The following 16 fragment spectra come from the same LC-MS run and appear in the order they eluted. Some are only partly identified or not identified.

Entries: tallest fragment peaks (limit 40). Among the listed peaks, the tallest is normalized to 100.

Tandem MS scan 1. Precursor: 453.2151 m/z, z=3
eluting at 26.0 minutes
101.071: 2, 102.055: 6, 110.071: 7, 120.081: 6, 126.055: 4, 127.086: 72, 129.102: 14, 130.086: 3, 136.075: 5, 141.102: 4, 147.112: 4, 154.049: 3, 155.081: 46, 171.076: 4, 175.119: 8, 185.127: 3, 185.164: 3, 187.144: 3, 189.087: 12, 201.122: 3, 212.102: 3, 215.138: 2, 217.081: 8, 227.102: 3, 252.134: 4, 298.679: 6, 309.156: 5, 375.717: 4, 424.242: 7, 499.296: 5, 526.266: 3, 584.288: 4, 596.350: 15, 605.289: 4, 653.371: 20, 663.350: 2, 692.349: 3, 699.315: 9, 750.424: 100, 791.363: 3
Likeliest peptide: SELDTIDSQH[Carbamidomethyl]R - tentative
Peak assignments:
  101.07 imm(Q)
  102.06 imm(E)
  110.07 imm(H)
  175.12 y1
  189.09 a2
  217.08 b2
  584.29 y4
  699.32 y5

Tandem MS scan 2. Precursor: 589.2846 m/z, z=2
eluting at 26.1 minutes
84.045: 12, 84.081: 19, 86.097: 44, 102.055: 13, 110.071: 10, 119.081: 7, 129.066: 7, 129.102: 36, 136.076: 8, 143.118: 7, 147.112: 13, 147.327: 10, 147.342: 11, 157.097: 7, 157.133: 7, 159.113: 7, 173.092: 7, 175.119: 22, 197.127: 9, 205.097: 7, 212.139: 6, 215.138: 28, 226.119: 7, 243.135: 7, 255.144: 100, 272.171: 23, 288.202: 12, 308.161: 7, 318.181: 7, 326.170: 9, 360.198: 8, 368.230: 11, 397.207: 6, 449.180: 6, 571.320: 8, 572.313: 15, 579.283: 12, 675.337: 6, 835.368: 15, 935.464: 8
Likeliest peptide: GVSVC[Carbamidomethyl]TVDGQR - fairly confident
Peak assignments:
  84.05 imm(Q-17)
  129.10 a2
  157.10 b2
  175.12 y1
  226.12 b3-18
  360.20 y3
  675.34 y6
  835.37 y7

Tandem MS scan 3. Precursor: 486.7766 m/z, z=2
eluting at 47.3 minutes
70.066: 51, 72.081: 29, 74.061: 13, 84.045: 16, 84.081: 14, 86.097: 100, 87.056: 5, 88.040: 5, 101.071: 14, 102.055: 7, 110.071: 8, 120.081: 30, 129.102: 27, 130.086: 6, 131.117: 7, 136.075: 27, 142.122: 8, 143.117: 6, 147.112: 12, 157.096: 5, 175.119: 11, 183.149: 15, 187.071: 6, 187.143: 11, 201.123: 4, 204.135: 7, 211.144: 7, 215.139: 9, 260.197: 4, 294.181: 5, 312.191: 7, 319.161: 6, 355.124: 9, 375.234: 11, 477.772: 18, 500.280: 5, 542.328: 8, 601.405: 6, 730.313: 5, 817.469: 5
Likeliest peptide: QGGELLSLR - tentative
Peak assignments:
  84.05 imm(E-18)
  86.10 imm(L/I)
  101.07 a1
  102.06 imm(E)
  175.12 y1
  355.12 b4-17
  375.23 y3
  477.77 precursor-18^2
  601.41 y5

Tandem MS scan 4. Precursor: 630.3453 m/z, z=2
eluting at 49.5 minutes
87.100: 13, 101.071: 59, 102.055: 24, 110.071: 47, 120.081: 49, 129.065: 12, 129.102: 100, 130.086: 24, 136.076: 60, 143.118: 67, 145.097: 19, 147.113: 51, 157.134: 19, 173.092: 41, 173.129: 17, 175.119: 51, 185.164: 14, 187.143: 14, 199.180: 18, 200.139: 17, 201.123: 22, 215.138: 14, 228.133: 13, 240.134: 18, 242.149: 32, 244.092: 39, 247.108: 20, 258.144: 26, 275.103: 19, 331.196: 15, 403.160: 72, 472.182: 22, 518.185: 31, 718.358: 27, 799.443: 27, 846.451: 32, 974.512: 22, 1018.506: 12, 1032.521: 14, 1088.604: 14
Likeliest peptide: TALQKLEEAEK - confident
Peak assignments:
  101.07 imm(Q)
  102.06 imm(E)
  129.10 y1-18
  130.09 y1-17
  145.10 a2
  147.11 y1
  173.09 b2
  258.14 y2-18
  718.36 y6
  846.45 y7
  974.51 y8

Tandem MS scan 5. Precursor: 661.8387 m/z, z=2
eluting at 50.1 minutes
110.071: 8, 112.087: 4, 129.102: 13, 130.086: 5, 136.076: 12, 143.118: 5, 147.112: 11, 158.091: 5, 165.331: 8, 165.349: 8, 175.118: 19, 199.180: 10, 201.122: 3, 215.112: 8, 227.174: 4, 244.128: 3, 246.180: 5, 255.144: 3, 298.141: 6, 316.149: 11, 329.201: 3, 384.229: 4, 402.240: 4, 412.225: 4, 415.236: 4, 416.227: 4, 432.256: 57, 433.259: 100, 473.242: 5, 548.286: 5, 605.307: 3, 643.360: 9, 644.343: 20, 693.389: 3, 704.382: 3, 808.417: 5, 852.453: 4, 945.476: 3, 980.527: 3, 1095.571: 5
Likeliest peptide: LTYHDVGLNYK - fairly confident
Peak assignments:
  110.07 imm(H)
  129.10 y1-18
  130.09 y1-17
  136.08 imm(Y)
  147.11 y1
  473.24 y8^2
  693.39 y6
  808.42 y7
  945.48 y8

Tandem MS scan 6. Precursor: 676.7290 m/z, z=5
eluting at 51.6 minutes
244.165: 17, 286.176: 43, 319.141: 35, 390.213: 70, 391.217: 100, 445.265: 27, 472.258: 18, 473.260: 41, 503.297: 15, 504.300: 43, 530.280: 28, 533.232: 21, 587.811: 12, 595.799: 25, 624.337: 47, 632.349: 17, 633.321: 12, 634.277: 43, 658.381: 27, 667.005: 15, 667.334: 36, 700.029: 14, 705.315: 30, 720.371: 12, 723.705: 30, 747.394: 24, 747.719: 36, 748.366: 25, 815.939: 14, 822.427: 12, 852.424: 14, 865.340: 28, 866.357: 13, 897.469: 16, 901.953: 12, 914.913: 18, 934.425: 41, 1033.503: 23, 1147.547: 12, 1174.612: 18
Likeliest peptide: ILQHFHSESKPIC[Carbamidomethyl]AVGHGVAALC[Carbamidomethyl]C[Carbamidomethyl]ATNEDR at M+2 - fairly confident
Peak assignments:
  473.26 b12^3
  533.23 y4
  595.80 b10-17^2
  634.28 y5
  667.01 b18^3
  667.33 b18^3 M+1
  700.03 b19^3
  705.32 y6
  723.71 b20^3
  747.39 b21^3
  865.34 y7

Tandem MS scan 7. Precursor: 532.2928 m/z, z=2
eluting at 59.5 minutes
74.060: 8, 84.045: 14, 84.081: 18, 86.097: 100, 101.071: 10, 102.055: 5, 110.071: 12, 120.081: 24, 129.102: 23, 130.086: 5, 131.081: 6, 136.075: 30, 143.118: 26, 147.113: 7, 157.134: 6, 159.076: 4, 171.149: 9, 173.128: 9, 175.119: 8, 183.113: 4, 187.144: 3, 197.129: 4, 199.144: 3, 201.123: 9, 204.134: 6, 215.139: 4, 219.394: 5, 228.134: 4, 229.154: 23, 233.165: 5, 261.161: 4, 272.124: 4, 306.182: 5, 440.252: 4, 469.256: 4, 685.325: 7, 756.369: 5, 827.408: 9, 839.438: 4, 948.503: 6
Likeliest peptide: unidentified

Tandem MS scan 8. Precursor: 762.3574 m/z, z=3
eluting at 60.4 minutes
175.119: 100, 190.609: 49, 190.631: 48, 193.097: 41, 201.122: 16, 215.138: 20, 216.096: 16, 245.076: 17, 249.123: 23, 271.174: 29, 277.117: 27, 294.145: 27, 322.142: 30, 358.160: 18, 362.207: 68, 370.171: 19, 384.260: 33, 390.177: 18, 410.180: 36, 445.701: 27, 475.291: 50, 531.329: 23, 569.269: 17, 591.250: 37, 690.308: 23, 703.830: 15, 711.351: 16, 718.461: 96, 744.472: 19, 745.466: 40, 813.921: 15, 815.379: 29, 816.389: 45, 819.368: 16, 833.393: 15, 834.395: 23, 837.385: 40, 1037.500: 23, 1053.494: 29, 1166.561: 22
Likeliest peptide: [Carbamidomethyl]-YTPSGQAGAAASESLFVSNHAY - doubtful
Peak assignments:
  193.10 a1
  294.15 a2
  322.14 b2
  370.17 internal PSGQ
  390.18 y3
  410.18 internal SNHA
  591.25 y5
  690.31 y6
  819.37 b8
  837.39 y7
  1037.50 y9
  1166.56 y10

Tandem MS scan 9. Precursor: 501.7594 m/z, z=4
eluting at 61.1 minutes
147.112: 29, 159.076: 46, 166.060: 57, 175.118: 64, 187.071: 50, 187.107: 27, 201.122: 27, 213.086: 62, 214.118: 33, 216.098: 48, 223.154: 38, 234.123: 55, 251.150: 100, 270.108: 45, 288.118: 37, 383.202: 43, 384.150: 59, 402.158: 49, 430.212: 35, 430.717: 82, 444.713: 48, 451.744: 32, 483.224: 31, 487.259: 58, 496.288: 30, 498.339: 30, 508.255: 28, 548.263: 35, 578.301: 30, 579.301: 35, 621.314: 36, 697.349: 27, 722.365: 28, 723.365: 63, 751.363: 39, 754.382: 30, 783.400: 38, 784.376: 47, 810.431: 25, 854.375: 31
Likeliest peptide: [Carbamidomethyl]-GFGHIGIAVPDVYSAC[Carbamidomethyl]KR - doubtful / GFGH[Carbamidomethyl]IGIAVPDVYSAC[Carbamidomethyl]KR - doubtful
Peak assignments (best match):
  175.12 y1
  234.12 a2
  548.26 y9^2
  621.31 y5
  784.38 y6
  810.43 b8

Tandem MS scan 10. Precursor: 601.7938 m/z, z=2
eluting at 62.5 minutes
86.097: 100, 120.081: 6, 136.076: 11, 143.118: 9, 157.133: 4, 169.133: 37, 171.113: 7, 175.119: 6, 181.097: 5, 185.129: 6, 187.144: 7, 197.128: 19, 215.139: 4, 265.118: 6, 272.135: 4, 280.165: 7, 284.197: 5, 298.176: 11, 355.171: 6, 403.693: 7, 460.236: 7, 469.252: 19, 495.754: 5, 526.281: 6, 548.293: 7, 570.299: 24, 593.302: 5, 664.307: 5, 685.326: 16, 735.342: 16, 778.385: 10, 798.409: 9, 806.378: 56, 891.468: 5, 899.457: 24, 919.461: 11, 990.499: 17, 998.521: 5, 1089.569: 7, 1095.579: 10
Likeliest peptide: TYKEYIDNR at M+1 - doubtful
Peak assignments:
  86.10 imm(L/I)
  136.08 imm(Y)
  175.12 y1
  265.12 b2
  272.14 y2-17
  460.24 y7-18^2
  685.33 b5
  798.41 b6
  919.46 y7-18

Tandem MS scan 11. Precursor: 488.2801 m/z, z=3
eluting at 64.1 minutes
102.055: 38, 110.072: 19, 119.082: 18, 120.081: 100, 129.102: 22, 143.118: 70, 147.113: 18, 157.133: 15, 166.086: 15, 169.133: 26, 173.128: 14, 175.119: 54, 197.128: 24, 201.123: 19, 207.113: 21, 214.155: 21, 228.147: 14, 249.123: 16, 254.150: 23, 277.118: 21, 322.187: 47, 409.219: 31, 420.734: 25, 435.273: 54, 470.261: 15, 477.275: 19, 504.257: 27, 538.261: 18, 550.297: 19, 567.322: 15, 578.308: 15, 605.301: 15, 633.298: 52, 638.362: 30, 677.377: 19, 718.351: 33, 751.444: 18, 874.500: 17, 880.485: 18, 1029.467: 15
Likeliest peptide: [Carbamidomethyl]-LALDIEIATYRK - leaning
Peak assignments:
  102.06 imm(E)
  129.10 y1-18
  143.12 a1
  147.11 y1
  214.16 a2
  470.26 b4
  550.30 y4-17
  567.32 y4
  638.36 y5
  751.44 y6
  880.49 y7

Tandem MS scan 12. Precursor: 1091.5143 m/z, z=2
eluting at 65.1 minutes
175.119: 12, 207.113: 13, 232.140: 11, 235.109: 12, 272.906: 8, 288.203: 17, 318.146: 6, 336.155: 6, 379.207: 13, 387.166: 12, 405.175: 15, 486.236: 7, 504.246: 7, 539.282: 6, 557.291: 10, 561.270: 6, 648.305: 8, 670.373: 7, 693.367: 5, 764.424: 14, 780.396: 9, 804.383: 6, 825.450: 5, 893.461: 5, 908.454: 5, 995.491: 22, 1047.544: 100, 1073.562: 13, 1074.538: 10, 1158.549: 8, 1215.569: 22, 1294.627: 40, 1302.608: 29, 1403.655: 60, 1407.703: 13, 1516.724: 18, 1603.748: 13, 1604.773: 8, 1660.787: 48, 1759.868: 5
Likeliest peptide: SFTSVGSITSGYSQSSQVFGR - fairly confident
Peak assignments:
  175.12 y1
  207.11 a2
  232.14 y2
  235.11 b2
  318.15 b3-18
  336.16 b3
  379.21 y3
  405.18 b4-18
  504.25 b5-18
  561.27 b6-18
  648.31 b7-18
  693.37 y6
  780.40 y7
  908.45 y8
  995.49 y9
  1158.55 y10
  1215.57 y11
  1302.61 y12
  1403.66 y13
  1516.72 y14
  1603.75 y15
  1660.79 y16
  1759.87 y17

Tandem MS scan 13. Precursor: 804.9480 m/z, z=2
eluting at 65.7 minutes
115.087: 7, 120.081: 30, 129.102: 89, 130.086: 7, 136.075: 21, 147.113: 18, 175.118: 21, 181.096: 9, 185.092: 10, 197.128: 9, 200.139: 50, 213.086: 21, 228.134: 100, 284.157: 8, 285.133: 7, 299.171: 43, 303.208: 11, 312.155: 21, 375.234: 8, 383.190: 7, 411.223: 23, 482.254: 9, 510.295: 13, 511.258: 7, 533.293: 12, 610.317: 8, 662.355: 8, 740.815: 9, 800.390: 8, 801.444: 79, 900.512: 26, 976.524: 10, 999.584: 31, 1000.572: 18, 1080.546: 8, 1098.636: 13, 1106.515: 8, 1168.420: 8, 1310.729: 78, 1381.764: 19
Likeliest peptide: [Carbamidomethyl]-VAAPDVVVPTLDTVR - leaning
Peak assignments:
  129.10 a1
  175.12 y1
  185.09 internal PD-28
  197.13 internal VP
  200.14 a2
  213.09 internal PD
  228.13 b2
  299.17 b3
  312.16 internal PDV
  375.23 y3
  383.19 internal APDV
  411.22 internal PDVV
  510.30 internal PDVVV
  610.32 b6
  801.44 y7
  900.51 y8
  999.58 y9
  1310.73 y12
  1381.76 y13

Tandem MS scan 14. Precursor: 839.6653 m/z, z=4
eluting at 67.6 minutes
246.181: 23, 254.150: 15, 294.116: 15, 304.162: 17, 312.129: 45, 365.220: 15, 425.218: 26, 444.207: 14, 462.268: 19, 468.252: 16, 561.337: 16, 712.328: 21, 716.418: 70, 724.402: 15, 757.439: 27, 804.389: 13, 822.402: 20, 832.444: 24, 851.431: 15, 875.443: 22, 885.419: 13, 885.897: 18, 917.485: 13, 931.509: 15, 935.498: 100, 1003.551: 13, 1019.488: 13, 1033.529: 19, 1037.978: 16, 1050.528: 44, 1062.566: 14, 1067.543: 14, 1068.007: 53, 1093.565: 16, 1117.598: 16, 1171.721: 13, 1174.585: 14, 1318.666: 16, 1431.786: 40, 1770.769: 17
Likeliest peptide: SSHLPTEVIEKPPAVPVSFEFSDAKDEN[Deamidated]ER - leaning
Peak assignments:
  294.12 b3-18
  304.16 y2
  312.13 b3
  365.22 internal PPAV
  425.22 b4
  712.33 y19^3
  851.43 b8
  885.90 y15^2
  1019.49 y18^2
  1068.01 y19^2
  1093.57 b10
  1770.77 y15

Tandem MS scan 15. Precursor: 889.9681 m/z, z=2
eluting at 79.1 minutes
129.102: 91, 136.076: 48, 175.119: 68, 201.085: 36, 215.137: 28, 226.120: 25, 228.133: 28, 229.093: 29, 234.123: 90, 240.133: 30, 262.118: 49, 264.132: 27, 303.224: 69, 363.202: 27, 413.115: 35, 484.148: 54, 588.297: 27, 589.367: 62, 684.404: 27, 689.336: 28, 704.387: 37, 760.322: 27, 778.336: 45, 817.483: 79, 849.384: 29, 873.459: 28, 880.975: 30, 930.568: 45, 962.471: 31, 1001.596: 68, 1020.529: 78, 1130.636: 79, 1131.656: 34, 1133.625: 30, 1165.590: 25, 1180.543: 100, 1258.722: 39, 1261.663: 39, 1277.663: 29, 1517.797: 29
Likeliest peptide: [Carbamidomethyl]-GFGSDKEAILDIITSR - leaning
Peak assignments:
  175.12 y1
  201.09 internal EA
  215.14 internal IT
  234.12 a2
  262.12 b2
  363.20 y3
  589.37 y5
  704.39 y6
  760.32 b7-18
  778.34 b7
  817.48 y7
  849.38 b8
  880.98 precursor-18^2
  930.57 y8
  962.47 b9
  1001.60 y9
  1130.64 y10
  1258.72 y11
  1517.80 b14

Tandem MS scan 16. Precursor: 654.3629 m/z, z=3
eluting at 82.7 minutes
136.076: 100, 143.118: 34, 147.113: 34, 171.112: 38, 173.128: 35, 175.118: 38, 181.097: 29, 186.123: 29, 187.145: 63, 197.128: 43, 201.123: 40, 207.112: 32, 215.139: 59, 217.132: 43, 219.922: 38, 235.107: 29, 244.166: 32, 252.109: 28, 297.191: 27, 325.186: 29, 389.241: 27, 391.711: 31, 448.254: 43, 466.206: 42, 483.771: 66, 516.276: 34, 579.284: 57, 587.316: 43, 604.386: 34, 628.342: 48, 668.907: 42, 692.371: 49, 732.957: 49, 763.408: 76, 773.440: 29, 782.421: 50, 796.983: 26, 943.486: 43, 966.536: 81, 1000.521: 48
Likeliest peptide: [Carbamidomethyl]-GHVDILAPTVQELAALEK - doubtful / GH[Carbamidomethyl]VDILAPTVQELAALEK - doubtful
Peak assignments (best match):
  147.11 y1
  252.11 b2
  389.24 y3
  466.21 b4
  579.28 b5
  692.37 b6
  763.41 b7
  773.44 y7

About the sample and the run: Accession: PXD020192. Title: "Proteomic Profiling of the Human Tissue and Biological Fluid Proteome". Taxon: Homo sapiens. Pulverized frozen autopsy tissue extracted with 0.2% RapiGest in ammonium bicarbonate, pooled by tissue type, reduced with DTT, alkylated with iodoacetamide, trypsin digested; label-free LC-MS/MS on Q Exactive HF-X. Sample conditions: material: medulla oblongata; clinical group: normal. Cleavage enzyme: trypsin. Fragment ions were generated by HCD.